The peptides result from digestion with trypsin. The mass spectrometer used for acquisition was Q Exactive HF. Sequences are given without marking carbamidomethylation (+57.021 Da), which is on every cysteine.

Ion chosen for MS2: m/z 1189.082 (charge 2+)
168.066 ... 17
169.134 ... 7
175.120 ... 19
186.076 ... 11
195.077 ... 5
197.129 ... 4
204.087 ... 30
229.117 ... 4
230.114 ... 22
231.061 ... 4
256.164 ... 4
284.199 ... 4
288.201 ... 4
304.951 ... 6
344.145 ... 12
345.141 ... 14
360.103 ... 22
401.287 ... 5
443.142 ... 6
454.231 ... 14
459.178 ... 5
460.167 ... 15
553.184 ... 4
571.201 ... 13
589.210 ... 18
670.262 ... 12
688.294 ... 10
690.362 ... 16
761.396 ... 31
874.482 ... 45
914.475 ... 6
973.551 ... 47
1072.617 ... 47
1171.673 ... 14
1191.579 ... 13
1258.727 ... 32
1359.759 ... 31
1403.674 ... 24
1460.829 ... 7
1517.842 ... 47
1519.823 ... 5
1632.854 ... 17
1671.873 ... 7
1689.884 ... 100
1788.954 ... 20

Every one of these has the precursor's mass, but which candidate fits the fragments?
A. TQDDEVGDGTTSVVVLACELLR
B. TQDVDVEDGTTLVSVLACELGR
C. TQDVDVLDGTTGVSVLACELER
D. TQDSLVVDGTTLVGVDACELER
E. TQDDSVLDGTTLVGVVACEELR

Answer: A

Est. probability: 99%
Marked peaks: 175.120 = y1 | 229.117 = int. EV | 230.114 = b2 | 231.061 = int. DD | 284.199 = int. VLA | 288.201 = y2 | 344.145 = int. DEV | 345.141 = b3 | 360.103 = int. DDE | 401.287 = y3 | 443.142 = b4-NH3 | 460.167 = b4 | 571.201 = b5-H2O | 589.210 = b5 | 670.262 = b6-H2O | 690.362 = y5 | 761.396 = y6 | 874.482 = y7 | 973.551 = y8 | 1072.617 = y9 | 1258.727 = y11 | 1359.759 = y12 | 1460.829 = y13 | 1517.842 = y14 | 1632.854 = y15 | 1671.873 = y16-H2O | 1689.884 = y16 | 1788.954 = y17